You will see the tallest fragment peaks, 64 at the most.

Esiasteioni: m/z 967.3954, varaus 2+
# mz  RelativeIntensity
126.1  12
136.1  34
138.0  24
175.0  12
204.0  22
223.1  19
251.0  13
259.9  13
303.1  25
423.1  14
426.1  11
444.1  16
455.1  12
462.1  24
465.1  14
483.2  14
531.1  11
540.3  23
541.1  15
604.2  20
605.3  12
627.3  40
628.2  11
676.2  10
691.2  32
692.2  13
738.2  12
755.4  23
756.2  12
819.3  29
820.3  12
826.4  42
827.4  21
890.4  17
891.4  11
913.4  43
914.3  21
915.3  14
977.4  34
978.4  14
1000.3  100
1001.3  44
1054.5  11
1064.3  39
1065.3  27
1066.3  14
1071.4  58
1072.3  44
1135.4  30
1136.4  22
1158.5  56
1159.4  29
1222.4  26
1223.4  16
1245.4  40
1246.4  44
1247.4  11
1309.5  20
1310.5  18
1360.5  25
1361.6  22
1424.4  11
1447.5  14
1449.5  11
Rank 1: YSGDSDSSASSAQSGPM(ox)GAR (confident)
Mass error: +0.4 ppm; Matched intensity: 32%; Cleavages seen: 14 of 19; Residues whose order the peaks leave open: Y1-S2, G3-D4, G15-M17, G18-A19
Peaks accounted for: y1 +R (175.0); y3 +GA (303.1); y6 +GPM(ox) (604.2); y7 +S (691.2); y8 +Q (819.3); y9 +A (890.4); y10 +S (977.4); y11 +S (1064.3); y12 +A (1135.4); y13 +S (1222.4); y14 +S (1309.5); y15 +D (1424.4); b2 +YS (251.0); b4 +GD (423.1); a2 (223.1); y7 isotope (692.2); y8 isotope (820.3); y9 isotope (891.4); y10 isotope (978.4); y11 isotope (1065.3); y12 isotope (1136.4); y13 isotope (1223.4); y14 isotope (1310.5)

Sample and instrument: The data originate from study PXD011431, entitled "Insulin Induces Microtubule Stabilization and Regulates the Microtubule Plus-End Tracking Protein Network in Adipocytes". The study covers Rattus norvegicus and Mus musculus. Fragment masses are of low resolution, good to about 0.5 m/z.